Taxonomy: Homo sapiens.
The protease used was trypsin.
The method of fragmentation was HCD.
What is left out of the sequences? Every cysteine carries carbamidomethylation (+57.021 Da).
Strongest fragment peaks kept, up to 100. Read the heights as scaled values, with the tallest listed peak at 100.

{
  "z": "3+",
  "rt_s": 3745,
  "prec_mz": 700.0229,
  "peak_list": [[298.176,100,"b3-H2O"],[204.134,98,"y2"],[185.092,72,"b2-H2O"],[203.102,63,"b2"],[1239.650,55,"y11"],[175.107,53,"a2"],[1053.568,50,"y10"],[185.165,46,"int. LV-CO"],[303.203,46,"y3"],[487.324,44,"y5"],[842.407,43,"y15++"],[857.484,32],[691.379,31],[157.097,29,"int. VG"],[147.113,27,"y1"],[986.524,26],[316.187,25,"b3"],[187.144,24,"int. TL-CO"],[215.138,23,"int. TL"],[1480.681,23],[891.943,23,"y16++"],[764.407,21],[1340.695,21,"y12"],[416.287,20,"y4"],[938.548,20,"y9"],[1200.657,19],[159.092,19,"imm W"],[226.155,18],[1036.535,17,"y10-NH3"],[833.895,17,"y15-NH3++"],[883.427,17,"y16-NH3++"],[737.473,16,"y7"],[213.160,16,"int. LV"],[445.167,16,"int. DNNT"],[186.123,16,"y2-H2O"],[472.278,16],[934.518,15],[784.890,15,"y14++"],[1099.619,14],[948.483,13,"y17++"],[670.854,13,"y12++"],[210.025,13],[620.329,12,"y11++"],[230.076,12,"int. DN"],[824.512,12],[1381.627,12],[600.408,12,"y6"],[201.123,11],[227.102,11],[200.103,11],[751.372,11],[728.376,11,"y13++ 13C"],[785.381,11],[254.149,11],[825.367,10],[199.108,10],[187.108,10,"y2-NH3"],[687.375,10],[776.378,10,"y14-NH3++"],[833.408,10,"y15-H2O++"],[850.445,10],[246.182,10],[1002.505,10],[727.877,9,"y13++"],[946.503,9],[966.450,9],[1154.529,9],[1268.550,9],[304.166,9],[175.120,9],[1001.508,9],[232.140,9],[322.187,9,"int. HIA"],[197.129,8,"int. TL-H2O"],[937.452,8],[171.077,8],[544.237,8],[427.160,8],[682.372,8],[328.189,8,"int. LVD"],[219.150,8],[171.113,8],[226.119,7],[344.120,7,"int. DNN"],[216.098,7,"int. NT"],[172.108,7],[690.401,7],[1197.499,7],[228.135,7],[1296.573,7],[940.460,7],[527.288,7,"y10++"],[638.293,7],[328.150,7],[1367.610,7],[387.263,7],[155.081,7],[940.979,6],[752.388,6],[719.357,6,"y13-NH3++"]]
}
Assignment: TTLVDNNTWN[Deamidated]NSHIALVGK
How sure: 0.95
Other contenders: none in contention
Molecular formula: C91H144N26O31; Calculated monoisotopic mass: 2097.0491 Da; Precursor mass error: -1.1 ppm; Intensity explained: 67%; Protein: Dolichyl-diphosphooligosaccharide--protein glycosyltransferase subunit STT3B (STT3B, Q8TCJ2); Location: 618-636; Organism: Homo sapiens; Precursor neutral mass: 2097.047 Da; Residues whose order the peaks leave open: N11-S12